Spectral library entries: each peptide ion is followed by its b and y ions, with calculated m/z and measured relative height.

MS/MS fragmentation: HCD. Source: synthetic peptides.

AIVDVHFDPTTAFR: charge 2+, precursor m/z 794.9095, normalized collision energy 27
1414.700 [3] [b13+]
1404.691 [5] [y12+]
1305.622 [13] [y11+]
1267.632 [2] [b12+]
1196.595 [1] [b11+]
1190.595 [7] [y10+]
1091.527 [64] [y9+]
954.468 [66] [y8+]
897.446 [35] [b8+]
807.400 [42] [y7+]
782.420 [25] [b7+]
759.391 [5] [y13++]
702.849 [46] [y12++]
692.373 [100] [y6+]
653.315 [24] [y11++]
635.351 [32] [b6+]
595.801 [36] [y10++]
595.320 [2] [y5+]
546.267 [57] [y9++]
498.292 [15] [b5+]
494.272 [3] [y4+]
399.224 [37] [b4+]
393.224 [3] [y3+]
322.187 [3] [y2+]
284.197 [7] [b3+]
185.128 [25] [b2+]
175.119 [12] [y1+]

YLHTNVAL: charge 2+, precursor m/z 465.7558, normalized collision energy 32
799.410 [19] [b7+]
728.373 [100] [b6+]
629.304 [93] [b5+]
515.261 [19] [b4+]
414.214 [41] [b3+]
364.690 [3] [b6++]
315.156 [14] [b5++]
277.155 [1] [b2+]
203.139 [46] [y2+]
132.102 [99] [y1+]

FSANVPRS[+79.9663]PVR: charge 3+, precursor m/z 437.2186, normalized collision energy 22
791.392 [2] [y6+]
581.790 [100] [y10++]
538.274 [73] [y9++]
519.256 [1] [b5+]
502.755 [12] [y8++]
445.734 [4] [y7++]
396.200 [11] [y6++]
371.240 [9] [y3+]
235.108 [14] [b2+]
175.119 [4] [y1+]

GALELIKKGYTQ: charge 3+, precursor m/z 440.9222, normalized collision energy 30
1079.609 [3] [y9+]
950.567 [15] [y8+]
837.483 [17] [y7+]
724.399 [26] [y6+]
632.369 [5] [y11++]
597.361 [68] [b6+]
596.850 [100] [y10++]
596.304 [14] [y5+]
587.845 [8] [b11++]
540.308 [43] [y9++]
475.787 [35] [y8++]
419.245 [7] [y7++]
371.193 [4] [b4+]
362.703 [2] [y6++]
248.124 [14] [y2+]
242.150 [5] [b3+]
147.076 [36] [y1+]
129.066 [30] [b2+]

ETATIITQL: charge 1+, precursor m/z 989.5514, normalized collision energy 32
629.350 [26] [b6+]
516.266 [87] [b5+]
474.292 [13] [y4+]
403.182 [100] [b4+]
361.208 [48] [y3+]
302.135 [29] [b3+]
260.160 [42] [y2+]
231.098 [19] [b2+]

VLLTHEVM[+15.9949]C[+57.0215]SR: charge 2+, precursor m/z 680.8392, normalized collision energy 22
1186.559 [5] [b10+]
1148.519 [19] [y9+]
1035.435 [30] [y8+]
939.497 [8] [b8+]
934.387 [49] [y7+]
797.328 [38] [y6+]
792.461 [8] [b7+]
693.393 [24] [b6+]
668.285 [35] [y5+]
631.305 [30] [y10++]
574.763 [100] [y9++]
569.217 [11] [y4+]
564.350 [19] [b5+]
518.221 [76] [y8++]
467.697 [30] [y7++]
427.292 [16] [b4+]
422.182 [5] [y3+]
326.244 [14] [b3+]
213.160 [38] [b2+]
175.119 [11] [y1+]

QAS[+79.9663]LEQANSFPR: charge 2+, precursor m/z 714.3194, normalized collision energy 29
1228.536 [17] [y10+]
1061.537 [20] [y9+]
948.453 [81] [y8+]
819.411 [100] [y7+]
691.352 [89] [y6+]
620.315 [61] [y5+]
609.228 [5] [b5+]
506.272 [31] [y4+]
419.240 [22] [y3+]
367.101 [9] [b3+]
272.172 [67] [y2+]
200.103 [20] [b2+]
175.119 [11] [y1+]

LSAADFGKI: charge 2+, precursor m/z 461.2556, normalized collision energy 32
808.420 [100] [y8+]
790.409 [11] [b8+]
721.388 [66] [y7+]
650.351 [41] [y6+]
579.314 [31] [y5+]
464.287 [57] [y4+]
458.225 [2] [b5+]
317.218 [47] [y3+]
272.160 [5] [b3+]
260.197 [37] [y2+]
201.123 [46] [b2+]
132.102 [5] [y1+]

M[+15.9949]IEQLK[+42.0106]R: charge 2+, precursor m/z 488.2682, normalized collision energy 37
828.494 [13] [y6+]
715.410 [100] [y5+]
586.367 [44] [y4+]
518.228 [2] [b4+]
458.309 [21] [y3+]
390.169 [9] [b3+]
345.224 [19] [y2+]
261.127 [15] [b2+]
175.119 [27] [y1+]

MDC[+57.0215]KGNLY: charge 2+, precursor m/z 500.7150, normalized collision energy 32
869.382 [54] [y7+]
819.349 [24] [b7+]
754.355 [31] [y6+]
706.265 [53] [b6+]
594.325 [18] [y5+]
535.200 [3] [b4+]
407.105 [13] [b3+]
353.636 [3] [b6++]
295.165 [12] [y2+]
247.075 [24] [b2+]
182.081 [100] [y1+]